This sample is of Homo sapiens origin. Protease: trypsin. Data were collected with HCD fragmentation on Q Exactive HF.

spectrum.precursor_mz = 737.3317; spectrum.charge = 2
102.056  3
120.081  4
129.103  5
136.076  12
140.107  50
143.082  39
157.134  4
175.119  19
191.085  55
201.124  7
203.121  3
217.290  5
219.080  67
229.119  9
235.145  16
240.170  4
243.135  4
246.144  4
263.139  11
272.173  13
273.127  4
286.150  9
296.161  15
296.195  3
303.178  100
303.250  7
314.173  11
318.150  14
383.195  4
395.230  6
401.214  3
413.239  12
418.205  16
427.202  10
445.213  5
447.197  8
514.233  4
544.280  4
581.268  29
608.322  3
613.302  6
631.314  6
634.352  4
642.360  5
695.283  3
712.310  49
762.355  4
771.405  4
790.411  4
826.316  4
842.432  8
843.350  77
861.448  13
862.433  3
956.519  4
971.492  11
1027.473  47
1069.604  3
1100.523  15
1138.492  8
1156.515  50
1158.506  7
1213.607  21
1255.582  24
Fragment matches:
175.119	y1 +R
303.178	y2 +Q
418.205	y3 +D
581.268	y4 +Y
712.310	y5 +M
843.350	y6 +M
1027.473	y7 +K[+56.0262]
1156.515	y8 +E
1255.582	y9 +V
219.080	b2 +SM
318.150	b3 +V
447.197	b4 +E
631.314	b5 +K[+56.0262]
762.355	b6 +M
286.150	y2-NH3
695.283	y5-NH3
826.316	y6-NH3
613.302	b5-H2O
191.085	a2
201.124	int(VE-CO)
229.119	int(VE)
296.161	int(EK[+56.0262]-H2O)
314.173	int(EK[+56.0262])
395.230	int(VEK[+56.0262]-H2O)
413.239	int(VEK[+56.0262])
427.202	int(EK[+56.0262]M-H2O)
445.213	int(EK[+56.0262]M)
544.280	int(MVEK[+56.0262])
102.056	imm. E
136.076	imm. Y
Plausible peptides:
#1 SMVEK[+56.0262]MMYDQR - 0.90
Modified residues: propionylation on K5 | Monoisotopic mass: 1472.6462 Da | Precursor mass error: +1.8 ppm | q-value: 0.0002 | Source protein: Nuclear migration protein nudC (NUDC, Q9Y266) | Stretches of unproven order: S1-M2